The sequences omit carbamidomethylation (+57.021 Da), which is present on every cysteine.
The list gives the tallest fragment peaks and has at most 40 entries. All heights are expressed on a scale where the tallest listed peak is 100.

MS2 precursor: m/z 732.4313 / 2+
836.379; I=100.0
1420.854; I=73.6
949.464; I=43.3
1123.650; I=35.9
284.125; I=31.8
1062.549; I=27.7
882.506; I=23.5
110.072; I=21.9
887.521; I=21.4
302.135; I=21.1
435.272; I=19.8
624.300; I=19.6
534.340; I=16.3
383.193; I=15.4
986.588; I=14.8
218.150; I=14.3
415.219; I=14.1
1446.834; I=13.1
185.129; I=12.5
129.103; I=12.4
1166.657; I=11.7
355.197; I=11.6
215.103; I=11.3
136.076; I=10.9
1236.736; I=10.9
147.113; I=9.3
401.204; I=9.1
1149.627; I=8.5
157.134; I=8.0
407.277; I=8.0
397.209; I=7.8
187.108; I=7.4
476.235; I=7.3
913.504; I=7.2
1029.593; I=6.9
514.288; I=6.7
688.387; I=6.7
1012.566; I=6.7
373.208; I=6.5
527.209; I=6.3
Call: ALLHVAK[Carbamyl]VIEEAK
Reliability: 80%
Next best: something else [20%]
Annotation:
836.379; I=100.0 = n/a
1420.854; I=73.6 = n/a
949.464; I=43.3 = n/a
1123.650; I=35.9 = n/a
284.125; I=31.8 = n/a
1062.549; I=27.7 = n/a
882.506; I=23.5 = n/a
110.072; I=21.9 = H immonium
887.521; I=21.4 = n/a
302.135; I=21.1 = n/a
435.272; I=19.8 = b4
624.300; I=19.6 = n/a
534.340; I=16.3 = b5
383.193; I=15.4 = n/a
986.588; I=14.8 = n/a
218.150; I=14.3 = y2
415.219; I=14.1 = n/a
1446.834; I=13.1 = n/a
185.129; I=12.5 = b2
129.103; I=12.4 = y1-H2O
1166.657; I=11.7 = y10
355.197; I=11.6 = n/a
215.103; I=11.3 = n/a
136.076; I=10.9 = n/a
1236.736; I=10.9 = n/a
147.113; I=9.3 = y1
401.204; I=9.1 = n/a
1149.627; I=8.5 = y10-NH3
157.134; I=8.0 = a2
407.277; I=8.0 = a4
397.209; I=7.8 = n/a
187.108; I=7.4 = n/a
476.235; I=7.3 = y4
913.504; I=7.2 = y8-NH3
1029.593; I=6.9 = y9
514.288; I=6.7 = n/a
688.387; I=6.7 = y6
1012.566; I=6.7 = y9-NH3
373.208; I=6.5 = n/a
527.209; I=6.3 = n/a

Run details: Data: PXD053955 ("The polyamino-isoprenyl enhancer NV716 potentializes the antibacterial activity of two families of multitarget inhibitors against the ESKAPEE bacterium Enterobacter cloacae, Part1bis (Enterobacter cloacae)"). The sample was taken from Enterobacter cloacae. The sample: strain: ATCC 23355; material: cell lysate; extract: streptavidin enrichment of click-labelled proteins. Digest: trypsin. Data acquired on Q Exactive Plus. Processing: isotope clusters collapsed and converted to charge 1; other peaks left as measured.